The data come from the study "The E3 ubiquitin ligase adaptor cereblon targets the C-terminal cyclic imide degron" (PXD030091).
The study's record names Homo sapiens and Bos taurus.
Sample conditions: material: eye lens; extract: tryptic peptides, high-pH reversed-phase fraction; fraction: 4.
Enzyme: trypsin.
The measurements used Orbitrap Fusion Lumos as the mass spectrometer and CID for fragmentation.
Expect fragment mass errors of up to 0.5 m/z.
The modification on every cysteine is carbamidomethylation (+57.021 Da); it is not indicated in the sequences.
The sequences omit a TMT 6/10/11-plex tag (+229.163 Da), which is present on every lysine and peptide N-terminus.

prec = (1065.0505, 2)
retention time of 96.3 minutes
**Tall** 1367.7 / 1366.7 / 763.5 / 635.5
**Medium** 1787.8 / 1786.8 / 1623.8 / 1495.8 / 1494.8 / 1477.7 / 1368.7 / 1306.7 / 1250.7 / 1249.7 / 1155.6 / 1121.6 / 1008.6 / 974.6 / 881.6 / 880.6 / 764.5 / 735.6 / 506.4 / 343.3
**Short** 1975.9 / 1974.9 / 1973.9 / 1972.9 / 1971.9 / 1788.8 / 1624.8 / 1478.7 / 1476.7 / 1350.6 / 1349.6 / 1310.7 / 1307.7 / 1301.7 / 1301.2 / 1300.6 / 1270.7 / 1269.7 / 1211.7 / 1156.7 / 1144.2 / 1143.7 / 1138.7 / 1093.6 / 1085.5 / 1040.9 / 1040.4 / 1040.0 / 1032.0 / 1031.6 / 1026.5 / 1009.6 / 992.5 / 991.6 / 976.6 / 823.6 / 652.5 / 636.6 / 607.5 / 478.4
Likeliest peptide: IYEQPNFQGPQYFLR (prob. 90%); alternatively LYEQPNFQGPQYFLR (prob. 5%)
Leucine and isoleucine cannot be told apart here.
PTMs: only the fixed ones
Theoretical neutral mass: 2128.0945 Da
Precursor error: -3.8 ppm
Bonds covered: 9 of 14
Precursor neutral mass: 2128.086 Da
Order taken from the database: P10-R15
What each peak is (top candidate):
b1	343.3
a2	478.4
b2	506.4
a3	607.5
b3 or y10^2	635.5
a4	735.6
b4	763.5
b4 M+1	764.5
y6	823.6
y7	880.6
y7 M+1	881.6
b6	974.6
y8-17	991.6
y8	1008.6
y8 M+1	1009.6
a7	1093.6
b7	1121.6
y9-17	1138.7
y9	1155.6
y9 M+1	1156.7
b8	1249.7
b8 M+1	1250.7
y10	1269.7
y10 M+1	1270.7
b9	1306.7
b9 M+1	1307.7
y11	1366.7
y11 M+1	1367.7
y12-18	1476.7
y12-17	1477.7
y12-17 M+1	1478.7
y12	1494.8
y12 M+1	1495.8
y13	1623.8
y13 M+1	1624.8
y14	1786.8
y14 M+1	1787.8